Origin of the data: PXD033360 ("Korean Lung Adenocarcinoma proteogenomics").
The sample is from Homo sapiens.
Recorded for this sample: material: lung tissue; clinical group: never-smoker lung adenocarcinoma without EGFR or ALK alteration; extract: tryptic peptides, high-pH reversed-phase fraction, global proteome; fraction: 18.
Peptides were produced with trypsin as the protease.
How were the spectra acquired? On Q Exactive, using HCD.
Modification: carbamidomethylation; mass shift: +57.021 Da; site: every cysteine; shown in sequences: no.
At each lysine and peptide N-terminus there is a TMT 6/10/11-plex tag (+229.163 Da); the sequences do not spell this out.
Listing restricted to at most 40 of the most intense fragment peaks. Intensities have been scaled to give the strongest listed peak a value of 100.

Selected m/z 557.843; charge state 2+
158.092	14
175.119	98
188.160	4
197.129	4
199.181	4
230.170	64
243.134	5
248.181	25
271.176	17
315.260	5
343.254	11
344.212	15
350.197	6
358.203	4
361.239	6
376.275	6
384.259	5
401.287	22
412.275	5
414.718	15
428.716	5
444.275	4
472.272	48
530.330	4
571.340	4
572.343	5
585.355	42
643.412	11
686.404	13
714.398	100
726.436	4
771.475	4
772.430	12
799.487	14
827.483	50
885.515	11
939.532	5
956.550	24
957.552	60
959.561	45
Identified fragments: y_1 +R = 175.119, y_3 +LL = 401.287, y_4 +E = 530.330, y_5 +L = 643.412, y_6 +Q = 771.475, b_1 +N = 344.212, b_2 +Q = 472.272, b_3 +L = 585.355, b_4 +E = 714.398, b_5 +L = 827.483, y_1-NH3 = 158.092, y_2-NH3 = 271.176, y_3-NH3 = 384.259, a_2 = 444.275, a_4 = 686.404, a_5 = 799.487, internal LE = 243.134, tag ion = 230.170
Top candidate: NQLELLR (prob. 99%)
Formula: C46[13C]4H88N13[15N]O14
Theoretical neutral mass: 1113.6709 Da
Explained intensity: 66%
Bonds covered: 6 of 6
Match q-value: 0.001
Neutral mass: 1113.671 Da
Order not shown by the fragments: none